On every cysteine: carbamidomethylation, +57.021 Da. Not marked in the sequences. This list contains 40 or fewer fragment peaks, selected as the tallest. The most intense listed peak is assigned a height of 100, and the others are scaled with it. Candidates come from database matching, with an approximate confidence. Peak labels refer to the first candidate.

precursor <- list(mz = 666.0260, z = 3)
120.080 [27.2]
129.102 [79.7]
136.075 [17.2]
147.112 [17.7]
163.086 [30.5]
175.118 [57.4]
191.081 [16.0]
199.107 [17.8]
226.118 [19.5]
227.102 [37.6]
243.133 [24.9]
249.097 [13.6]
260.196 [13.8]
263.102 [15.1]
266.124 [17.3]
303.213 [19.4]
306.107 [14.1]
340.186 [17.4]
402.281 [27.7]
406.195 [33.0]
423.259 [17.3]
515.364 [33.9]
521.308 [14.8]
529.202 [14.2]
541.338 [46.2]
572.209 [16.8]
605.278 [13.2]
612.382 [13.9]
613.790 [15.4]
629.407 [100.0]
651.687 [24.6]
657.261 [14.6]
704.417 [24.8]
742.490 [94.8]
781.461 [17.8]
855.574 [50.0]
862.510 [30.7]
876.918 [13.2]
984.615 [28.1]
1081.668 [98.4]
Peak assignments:
mz,ion
175.118,y1 +R
303.213,y2 +K
402.281,y3 +V
515.364,y4 +L
629.407,y5 +N
742.490,y6 +L
855.574,y7 +I
984.615,y8 +E
1081.668,y9 +P
541.338,y9++
781.461,y13++
521.308,y13+++
191.081,b1 +(carb)-F
306.107,b2 +D
572.209,b4 +EH
612.382,y5-NH3
704.417,y12-NH3++
163.086,a1
199.107,internal-PE-CO
227.102,internal-PE
243.133,internal-EI
266.124,internal-HQ
340.186,internal-PEI
120.080,immonium F
Proposed peptide: (carb)-FDEHQSKPEILNLVKR
Match probability: 99%
Precursor mass error: +1.2 ppm | Intensity explained: 71% | Backbone bonds with an ion: 13 of 15 | Protein match: Collagen alpha-3(VI) chain (COL6A3, P12111) | Species: Homo sapiens | Measured neutral mass: 1995.056 Da

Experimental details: The sample was obtained from Homo sapiens. Conditions of this sample: clinical group: histologically normal; time: fetal; material: testis; extract: basic reversed-phase peptide fractionation; method: basic reversed-phase fractionation, LTQ Orbitrap Elite; fraction: 28. Enzymatic digestion was performed using trypsin. Precursor fragmentation: HCD.